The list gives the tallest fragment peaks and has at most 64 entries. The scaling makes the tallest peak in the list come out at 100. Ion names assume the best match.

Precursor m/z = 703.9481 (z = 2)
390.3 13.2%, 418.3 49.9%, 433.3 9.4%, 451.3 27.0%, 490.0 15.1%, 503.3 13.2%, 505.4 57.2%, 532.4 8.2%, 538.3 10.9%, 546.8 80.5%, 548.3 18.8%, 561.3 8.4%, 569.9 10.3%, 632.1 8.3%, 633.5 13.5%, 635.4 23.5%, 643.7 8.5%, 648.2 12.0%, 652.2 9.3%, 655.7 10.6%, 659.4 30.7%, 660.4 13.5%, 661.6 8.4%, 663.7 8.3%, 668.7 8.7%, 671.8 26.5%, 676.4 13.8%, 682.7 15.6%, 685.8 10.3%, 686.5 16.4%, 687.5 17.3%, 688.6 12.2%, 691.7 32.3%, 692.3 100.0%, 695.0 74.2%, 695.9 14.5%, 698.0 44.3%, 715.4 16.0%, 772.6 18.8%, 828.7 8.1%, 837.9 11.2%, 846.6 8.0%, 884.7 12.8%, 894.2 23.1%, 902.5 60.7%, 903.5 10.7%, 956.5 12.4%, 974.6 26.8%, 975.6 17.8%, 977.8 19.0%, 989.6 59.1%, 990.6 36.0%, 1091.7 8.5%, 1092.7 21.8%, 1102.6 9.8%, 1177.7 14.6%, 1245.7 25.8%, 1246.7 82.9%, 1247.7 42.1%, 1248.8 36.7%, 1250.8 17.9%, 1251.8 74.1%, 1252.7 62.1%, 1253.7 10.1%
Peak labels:
451.3 → y(1) +K(tmtpro)
538.3 → y(2) +S
635.4 → y(3) +P
692.3 → y(4) +G
902.5 → y(6) +PL
989.6 → y(7) +S
418.3 → b(1) +(tmtpro)-L
505.4 → b(2) +S
715.4 → b(4) +PL
772.6 → b(5) +G
956.5 → b(7) +PS
433.3 → y(1)-H2O
390.3 → a(1)
687.5 → a(4)
695.0 → precursor-H2O++
903.5 → y(6) M+1
990.6 → y(7) M+1
Top candidate: (tmtpro)-LSPLGPSK(tmtpro)
Chance of being right: 0.99
PTMs: a TMTpro tag on the N-terminus and a TMTpro tag on K8
Formula: C52[13C]14H113N11[15N]4O17
Precursor mass error: +1.9 ppm
Intensity explained: 37%
Bond coverage: 6 of 7
Protein: GRB2-associated and regulator of MAPK protein 2 (GAREM2, Q75VX8)
Location: 734-741
Order taken from the database: P3-L4

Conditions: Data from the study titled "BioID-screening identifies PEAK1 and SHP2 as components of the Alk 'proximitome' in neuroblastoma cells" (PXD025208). The sample under study is from Homo sapiens. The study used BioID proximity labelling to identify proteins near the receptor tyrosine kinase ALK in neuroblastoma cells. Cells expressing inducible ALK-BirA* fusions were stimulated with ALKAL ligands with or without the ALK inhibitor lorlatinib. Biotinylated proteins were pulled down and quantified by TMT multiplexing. Protein digestion was performed with trypsin. Data were collected with CID fragmentation on Orbitrap Fusion Lumos. Fragment masses are of low resolution, good to about 0.5 m/z.